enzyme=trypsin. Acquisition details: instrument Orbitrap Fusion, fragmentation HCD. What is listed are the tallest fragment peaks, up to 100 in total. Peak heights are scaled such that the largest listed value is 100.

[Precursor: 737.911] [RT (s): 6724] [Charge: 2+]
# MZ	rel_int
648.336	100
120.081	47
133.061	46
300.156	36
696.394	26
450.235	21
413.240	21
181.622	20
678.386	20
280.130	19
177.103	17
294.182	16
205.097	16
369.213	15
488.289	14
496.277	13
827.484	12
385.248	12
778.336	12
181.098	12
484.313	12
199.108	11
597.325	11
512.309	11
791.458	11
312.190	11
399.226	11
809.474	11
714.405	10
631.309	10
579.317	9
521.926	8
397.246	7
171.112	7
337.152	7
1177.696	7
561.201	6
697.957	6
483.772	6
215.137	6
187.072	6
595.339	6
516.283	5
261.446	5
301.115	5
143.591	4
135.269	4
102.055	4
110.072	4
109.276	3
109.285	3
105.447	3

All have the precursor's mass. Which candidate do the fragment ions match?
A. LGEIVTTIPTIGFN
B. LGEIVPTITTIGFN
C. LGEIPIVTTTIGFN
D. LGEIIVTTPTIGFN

Choose A, LGEIVTTIPTIGFN. Per candidate, the matched b and y ions number 11 for A, 8 for B, 7 for C and 9 for D.

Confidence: 99%
Peak labels: immonium E at 102.055, immonium F at 120.081, y1+ at 133.061, b2+ at 171.112, internal GF-CO at 177.103, internal PT-H2O at 181.098, internal GE at 187.072, internal PT at 199.108, internal GF at 205.097, internal TI at 215.137, y2+ at 280.130, internal TIP-H2O at 294.182, b3+ at 300.156, internal TIP at 312.190, y3+ at 337.152, internal PTIG at 369.213, a4+ at 385.248, internal GEIV at 399.226, b4+ at 413.240, y4+ at 450.235, a5+ at 484.313, b5+ at 512.309, internal PTIGF at 516.283, y6-NH3+ at 631.309, y6+ at 648.336, b7-H2O+ at 696.394, b7+ at 714.405, b8-H2O+ at 809.474, b8+ at 827.484, b12-H2O+ at 1177.696